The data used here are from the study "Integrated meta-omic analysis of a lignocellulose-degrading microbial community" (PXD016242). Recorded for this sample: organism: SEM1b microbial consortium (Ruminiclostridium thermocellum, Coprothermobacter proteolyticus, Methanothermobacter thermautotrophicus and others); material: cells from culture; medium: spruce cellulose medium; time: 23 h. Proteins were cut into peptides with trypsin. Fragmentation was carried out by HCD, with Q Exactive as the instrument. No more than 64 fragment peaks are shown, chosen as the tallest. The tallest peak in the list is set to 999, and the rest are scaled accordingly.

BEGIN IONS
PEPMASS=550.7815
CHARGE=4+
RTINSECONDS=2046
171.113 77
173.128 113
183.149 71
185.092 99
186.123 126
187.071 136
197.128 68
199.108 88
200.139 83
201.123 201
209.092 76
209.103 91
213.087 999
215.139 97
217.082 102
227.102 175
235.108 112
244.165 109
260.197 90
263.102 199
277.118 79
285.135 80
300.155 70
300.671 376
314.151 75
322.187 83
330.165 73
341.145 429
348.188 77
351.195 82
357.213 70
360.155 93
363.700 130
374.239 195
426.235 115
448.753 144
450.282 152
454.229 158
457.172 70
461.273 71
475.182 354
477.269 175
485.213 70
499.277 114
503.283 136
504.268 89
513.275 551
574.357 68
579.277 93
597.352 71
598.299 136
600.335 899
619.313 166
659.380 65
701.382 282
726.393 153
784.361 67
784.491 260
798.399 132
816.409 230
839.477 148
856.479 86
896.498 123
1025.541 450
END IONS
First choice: KIAHFEIGEPDFDTPENIK [0.99]
Mods: none; Chemical formula: C100H150N24O32; Error: +5.5 ppm; Explained intensity: 78%; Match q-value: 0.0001; Neutral mass: 2199.097 Da; Order not shown by the fragments: K1-H4, P10-D11, I18-K19
Explained peaks: 171.113 int. IG | 185.092 int. PD-CO | 187.071 int. GE | 199.108 int. TP | 209.092 int. EP-H2O | 209.103 int. AH | 213.087 int. PD | 217.082 int. DT | 227.102 int. EP | 235.108 int. DF-CO | 260.197 y2 | 263.102 int. DF | 277.118 int. FE | 285.135 int. HF | 300.155 int. EIG | 300.671 y5²⁺ | 322.187 int. IAH | 341.145 int. PEN | 351.195 y6²⁺ | 357.213 y3-NH3 | 360.155 int. PDF | 363.700 b6²⁺ | 374.239 y3 | 448.753 b8²⁺ | 450.282 b4 | 454.229 int. PENI | 475.182 int. PDFD | 485.213 int. AHFE | 503.283 y4 | 504.268 b9-H2O²⁺ | 513.275 b9²⁺ | 579.277 y10-H2O²⁺ | 597.352 b5 | 600.335 y5 | 619.313 b11²⁺ | 701.382 y6 | 726.393 b6 | 798.399 y7-H2O | 816.409 y7 | 839.477 b7 | 896.498 b8 | 1025.541 b9